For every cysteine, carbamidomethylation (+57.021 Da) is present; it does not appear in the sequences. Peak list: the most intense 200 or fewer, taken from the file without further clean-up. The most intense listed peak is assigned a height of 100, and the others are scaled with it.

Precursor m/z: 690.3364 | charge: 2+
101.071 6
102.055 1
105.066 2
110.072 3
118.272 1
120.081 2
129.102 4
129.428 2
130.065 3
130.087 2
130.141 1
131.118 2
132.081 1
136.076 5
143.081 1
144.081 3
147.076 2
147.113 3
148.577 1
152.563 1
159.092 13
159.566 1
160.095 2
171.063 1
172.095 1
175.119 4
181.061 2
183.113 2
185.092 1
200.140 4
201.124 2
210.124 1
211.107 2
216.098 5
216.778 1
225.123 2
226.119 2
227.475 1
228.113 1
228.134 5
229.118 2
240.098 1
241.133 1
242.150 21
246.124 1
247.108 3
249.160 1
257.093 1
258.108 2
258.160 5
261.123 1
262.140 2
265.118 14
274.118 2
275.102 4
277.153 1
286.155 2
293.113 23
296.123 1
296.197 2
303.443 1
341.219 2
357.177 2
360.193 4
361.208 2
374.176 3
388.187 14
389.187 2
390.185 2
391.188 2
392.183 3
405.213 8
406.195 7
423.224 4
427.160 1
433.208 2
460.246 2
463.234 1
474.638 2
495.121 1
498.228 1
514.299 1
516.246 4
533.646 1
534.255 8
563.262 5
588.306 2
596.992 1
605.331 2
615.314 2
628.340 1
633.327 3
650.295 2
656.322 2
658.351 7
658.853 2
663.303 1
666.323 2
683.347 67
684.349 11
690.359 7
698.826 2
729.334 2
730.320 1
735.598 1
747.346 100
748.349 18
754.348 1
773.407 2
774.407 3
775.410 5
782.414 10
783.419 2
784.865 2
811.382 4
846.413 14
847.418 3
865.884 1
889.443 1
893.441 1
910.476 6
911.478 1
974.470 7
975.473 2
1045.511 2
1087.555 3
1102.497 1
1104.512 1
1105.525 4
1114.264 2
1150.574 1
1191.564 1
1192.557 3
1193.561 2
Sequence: EYLQVPSPSM(ox)GR
Chance of being right: 98%
Could also be: -
Modifications: oxidation on M10
Theoretical neutral mass: 1378.6551 Da
Error: +2.3 ppm
Neutral mass: 1378.658 Da
Order taken from the database: E1-Y2, P8-G11
Peak identities: y(1) = 175.12, y(5) = 563.26, y(6) = 650.30, y(7) = 747.35, y(7) 2+ = 374.18, y(8) = 846.41, y(9) = 974.47, y(10) = 1087.56, b(2) = 293.11, b(3) = 406.20, b(4) = 534.26, b(5) = 633.33, y(7)-CH4SO = 683.35, y(7)-H2O = 729.33, y(7)-NH3 = 730.32, y(8)-CH4SO = 782.41, y(9)-CH4SO = 910.48, b(2)-H2O = 275.10, b(3)-H2O = 388.19, b(4)-H2O = 516.25, b(5)-H2O = 615.31, a(1) = 102.06, a(2) = 265.12, a(5) = 605.33, PS internal = 185.09, QV-CO internal = 200.14, QV internal = 228.13, LQ internal = 242.15, YL-CO internal = 249.16, YL internal = 277.15, LQV internal = 341.22, YLQ internal = 405.21, imm Q = 101.07, imm Y = 136.08, b(3)-H2O iso1 = 389.19, y(7)-CH4SO iso1 = 684.35, y(7) iso1 = 748.35, y(8)-CH4SO iso1 = 783.42, y(8) iso1 = 847.42, y(9)-CH4SO iso1 = 911.48, y(9) iso1 = 975.47

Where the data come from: Organisms in this study: Homo sapiens and Mycobacterium tuberculosis H37Rv. Conditions of this sample: material: exhaled breath condensate; extract: total protein, trypsin digest. The proteins underwent trypsin digestion. MS used: Q Exactive HF-X.